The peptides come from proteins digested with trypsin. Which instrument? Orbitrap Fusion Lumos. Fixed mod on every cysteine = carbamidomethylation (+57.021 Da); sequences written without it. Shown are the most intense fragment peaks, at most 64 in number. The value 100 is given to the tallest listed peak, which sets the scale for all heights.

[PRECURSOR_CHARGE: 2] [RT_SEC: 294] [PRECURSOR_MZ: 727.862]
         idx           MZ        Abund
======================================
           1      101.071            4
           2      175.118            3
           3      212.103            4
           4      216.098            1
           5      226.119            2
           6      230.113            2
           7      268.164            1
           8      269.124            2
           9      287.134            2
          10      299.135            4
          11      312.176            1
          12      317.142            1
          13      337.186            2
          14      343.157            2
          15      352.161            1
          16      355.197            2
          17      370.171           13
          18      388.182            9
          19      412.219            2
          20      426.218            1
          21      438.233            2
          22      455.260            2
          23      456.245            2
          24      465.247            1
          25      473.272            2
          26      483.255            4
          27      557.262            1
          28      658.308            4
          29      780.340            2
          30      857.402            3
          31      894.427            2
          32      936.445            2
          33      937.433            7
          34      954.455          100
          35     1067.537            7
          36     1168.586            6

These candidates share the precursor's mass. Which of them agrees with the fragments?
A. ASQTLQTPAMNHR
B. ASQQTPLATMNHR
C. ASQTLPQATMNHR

Answer C: ASQTLPQATMNHR. Matches among the b and y ions: 9 for A, 7 for B and 11 for C.

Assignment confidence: 0.99
Peak assignments:
* 101.071 = imm Q
* 175.118 = y1
* 212.103 = int(QT-18)
* 216.098 = int(SQ)
* 226.119 = int(PQ)
* 230.113 = int(QT)
* 269.124 = b3-18
* 287.134 = b3
* 299.135 = int(SQT-18)
* 312.176 = y2
* 317.142 = int(SQT)
* 370.171 = b4-18
* 388.182 = b4
* 426.218 = y3
* 483.255 = b5-18
* 557.262 = y4
* 658.308 = y5
* 857.402 = y7
* 936.445 = y8-18
* 937.433 = y8-17
* 954.455 = y8
* 1067.537 = y9
* 1168.586 = y10